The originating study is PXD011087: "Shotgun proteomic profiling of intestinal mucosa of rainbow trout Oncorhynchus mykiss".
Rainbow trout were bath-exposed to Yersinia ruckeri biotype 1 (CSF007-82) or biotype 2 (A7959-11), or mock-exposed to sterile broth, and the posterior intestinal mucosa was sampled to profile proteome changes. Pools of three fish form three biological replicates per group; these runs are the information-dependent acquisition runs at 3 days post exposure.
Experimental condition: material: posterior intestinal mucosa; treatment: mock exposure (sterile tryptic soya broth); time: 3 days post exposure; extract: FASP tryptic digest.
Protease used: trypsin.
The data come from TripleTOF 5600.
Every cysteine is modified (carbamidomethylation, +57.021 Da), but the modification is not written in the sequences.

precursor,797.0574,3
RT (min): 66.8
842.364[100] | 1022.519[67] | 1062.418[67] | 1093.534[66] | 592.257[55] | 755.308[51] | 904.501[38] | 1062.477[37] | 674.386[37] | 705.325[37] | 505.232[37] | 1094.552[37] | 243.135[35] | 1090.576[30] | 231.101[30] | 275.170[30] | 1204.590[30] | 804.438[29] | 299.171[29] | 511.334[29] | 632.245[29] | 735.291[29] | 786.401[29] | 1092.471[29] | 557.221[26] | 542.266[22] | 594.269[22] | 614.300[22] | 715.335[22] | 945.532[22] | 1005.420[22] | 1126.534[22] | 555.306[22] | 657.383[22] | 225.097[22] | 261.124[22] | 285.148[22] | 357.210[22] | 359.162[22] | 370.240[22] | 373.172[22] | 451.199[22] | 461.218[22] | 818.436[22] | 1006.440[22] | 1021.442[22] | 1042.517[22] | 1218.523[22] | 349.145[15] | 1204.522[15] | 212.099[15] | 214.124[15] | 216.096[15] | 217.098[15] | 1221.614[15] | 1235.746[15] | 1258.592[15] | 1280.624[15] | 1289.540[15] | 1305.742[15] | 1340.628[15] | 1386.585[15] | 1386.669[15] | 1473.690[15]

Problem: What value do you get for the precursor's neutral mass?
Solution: 2388.150 Da, from (m/z − 1.00728) × 3.

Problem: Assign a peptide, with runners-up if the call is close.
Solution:
  IANVLYLESPAGVGYSYSDDQK [near certain, 99%]

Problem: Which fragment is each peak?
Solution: 275.170 = y2, 299.171 = b3, 373.172 = y3-17, 505.232 = y4, 511.334 = b5, 592.257 = y5, 674.386 = b6, 755.308 = y6, 842.364 = y7, 1005.420 = y8, 1062.418 = y9, 1218.523 = y11, 1289.540 = y12

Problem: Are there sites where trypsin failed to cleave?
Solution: No missed cleavages.

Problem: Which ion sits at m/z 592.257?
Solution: The peak at m/z 592.257 is y5: the last 5 residues (SDDQK), charge 1+.

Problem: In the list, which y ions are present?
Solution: y2, y4, y5, y6, y7, y8, y9, y11 and y12.